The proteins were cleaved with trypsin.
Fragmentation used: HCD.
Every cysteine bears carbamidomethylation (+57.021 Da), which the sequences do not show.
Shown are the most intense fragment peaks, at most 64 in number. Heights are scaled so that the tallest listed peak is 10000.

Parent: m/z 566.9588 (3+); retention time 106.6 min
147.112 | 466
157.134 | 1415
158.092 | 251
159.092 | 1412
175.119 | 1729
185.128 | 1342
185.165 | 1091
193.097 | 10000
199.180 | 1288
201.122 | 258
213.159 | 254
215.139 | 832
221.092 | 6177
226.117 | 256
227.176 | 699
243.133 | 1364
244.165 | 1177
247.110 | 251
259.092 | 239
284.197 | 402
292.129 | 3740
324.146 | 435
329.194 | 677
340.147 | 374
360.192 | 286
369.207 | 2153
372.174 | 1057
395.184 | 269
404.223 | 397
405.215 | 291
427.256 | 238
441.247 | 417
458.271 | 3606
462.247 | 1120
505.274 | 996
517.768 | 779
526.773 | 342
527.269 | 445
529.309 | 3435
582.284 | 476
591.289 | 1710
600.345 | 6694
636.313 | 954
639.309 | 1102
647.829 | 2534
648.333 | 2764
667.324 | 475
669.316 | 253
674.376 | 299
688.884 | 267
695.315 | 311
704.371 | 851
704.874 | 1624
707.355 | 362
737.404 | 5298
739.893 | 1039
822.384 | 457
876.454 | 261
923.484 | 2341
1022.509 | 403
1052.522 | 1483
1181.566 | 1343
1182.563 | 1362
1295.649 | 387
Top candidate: GYALLEEWHAAPSVR
Reliability: 0.99
Share of listed intensity explained: 85%
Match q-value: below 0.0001
Precursor neutral mass: 1697.855 Da
Residues the ladder does not order: G1-Y2, P12-V14
Peak assignments: 157.134 -> internal AL-CO; 158.092 -> y1-NH3; 159.092 -> W immonium; 175.119 -> y1; 185.128 -> internal AL; 193.097 -> a2; 199.180 -> internal LL-CO; 215.139 -> internal LE-CO; 221.092 -> b2; 227.176 -> internal LL; 243.133 -> internal LE; 259.092 -> internal EE; 292.129 -> b3; 324.146 -> internal WH; 369.207 -> y7²⁺; 372.174 -> internal LEE; 395.184 -> internal WHA; 405.215 -> b4; 427.256 -> internal ALLE; 441.247 -> y4-NH3; 458.271 -> y4; 462.247 -> y8²⁺; 517.768 -> y9-H2O²⁺; 526.773 -> y9²⁺; 529.309 -> y5; 582.284 -> y10-H2O²⁺; 591.289 -> y10²⁺; 600.345 -> y6; 639.309 -> y11-NH3²⁺; 647.829 -> y11²⁺; 648.333 -> y11²⁺ M+1; 704.371 -> y12²⁺; 737.404 -> y7; 739.893 -> y13²⁺; 923.484 -> y8; 1052.522 -> y9; 1181.566 -> y10; 1182.563 -> y10 M+1